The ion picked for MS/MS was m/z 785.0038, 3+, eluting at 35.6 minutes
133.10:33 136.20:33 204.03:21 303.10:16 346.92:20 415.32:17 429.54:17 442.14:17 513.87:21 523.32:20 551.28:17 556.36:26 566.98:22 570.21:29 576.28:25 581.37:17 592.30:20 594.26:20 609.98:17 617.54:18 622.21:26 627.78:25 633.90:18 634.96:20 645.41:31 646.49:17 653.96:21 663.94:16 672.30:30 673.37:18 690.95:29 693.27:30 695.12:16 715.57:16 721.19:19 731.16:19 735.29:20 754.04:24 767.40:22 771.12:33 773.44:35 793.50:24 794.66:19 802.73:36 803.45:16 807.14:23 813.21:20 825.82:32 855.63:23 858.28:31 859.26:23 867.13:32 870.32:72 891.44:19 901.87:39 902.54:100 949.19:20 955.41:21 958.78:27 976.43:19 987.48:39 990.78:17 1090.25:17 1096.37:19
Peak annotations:
556.36 → y(5)
955.41 → y(8) +HM[+15.9949]D
802.73 → y(14)++
901.87 → y(16)++ +AQ
958.78 → y(17)++ +I
551.28 → b(5)
622.21 → b(6) +A
1090.25 → b(20)++
690.95 → b(13)-H2O++
136.20 → immonium Y
Proposed sequence: YGC[+57.0215]GIAQC[+57.0215]GAC[+57.0215]TVHM[+15.9949]DGQPVR (prob. 90%)
Calculated mass: 2351.9868 Da
Share of listed intensity explained: 17%
Order not fixed by the main ion series: Y1-G4, C8-V13, H14-D16, G17-V20

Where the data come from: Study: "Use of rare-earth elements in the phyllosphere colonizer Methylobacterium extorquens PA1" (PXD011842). Material from Methylorubrum extorquens PA1 was analysed. Sample details: strain: PA1; material: bacterial cells; setting: in planta (Arabidopsis thaliana phyllosphere). Proteolytic enzyme: trypsin. Fragmentation was carried out by HCD, with Orbitrap Fusion as the instrument. MS2 resolution: low (0.5 m/z tolerance).